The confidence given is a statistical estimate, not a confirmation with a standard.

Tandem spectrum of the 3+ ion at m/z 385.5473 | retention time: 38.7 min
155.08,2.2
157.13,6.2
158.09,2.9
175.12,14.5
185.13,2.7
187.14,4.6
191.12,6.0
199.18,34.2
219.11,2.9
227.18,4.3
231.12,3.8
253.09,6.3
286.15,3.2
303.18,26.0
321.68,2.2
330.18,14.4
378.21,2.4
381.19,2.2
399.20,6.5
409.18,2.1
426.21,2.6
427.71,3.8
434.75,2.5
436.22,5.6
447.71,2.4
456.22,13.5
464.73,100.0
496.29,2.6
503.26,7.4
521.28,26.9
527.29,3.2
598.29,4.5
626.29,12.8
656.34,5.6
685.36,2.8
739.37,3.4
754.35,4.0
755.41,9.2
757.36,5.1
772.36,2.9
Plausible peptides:
1. LIGPDRAEQR (near certain, 99%)
Molecular formula: C48H83N17O16 | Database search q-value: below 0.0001 | Protein match: Aminotransferase, class V (SPO1916, Q5LS54) | Position in protein: 325-334 | Protein's organism: Ruegeria pomeroyi | Neutral mass: 1153.620 Da | Order not fixed by the main ion series: P4-D5, A7-E8
Labelled peaks: 464.73 = y8(2+) | 199.18 = a2 | 521.28 = y9(2+) | 303.18 = y2 | 175.12 = y1 | 330.18 = y5(2+) | 456.22 = y8-NH3(2+) | 503.26 = y4 | 436.22 = y7(2+) | 757.36 = y6-NH3 | 227.18 = b2 | 427.71 = y7-NH3(2+) | 286.15 = y2-NH3 | 158.09 = y1-NH3 | 426.21 = int GPDR | 155.08 = int GP

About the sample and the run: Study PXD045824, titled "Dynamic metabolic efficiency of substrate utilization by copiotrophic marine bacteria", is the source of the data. Species listed for the study: Alteromonas macleodii and Ruegeria pomeroyi DSS-3. The peptides result from digestion with trypsin. Instrument = Orbitrap Fusion.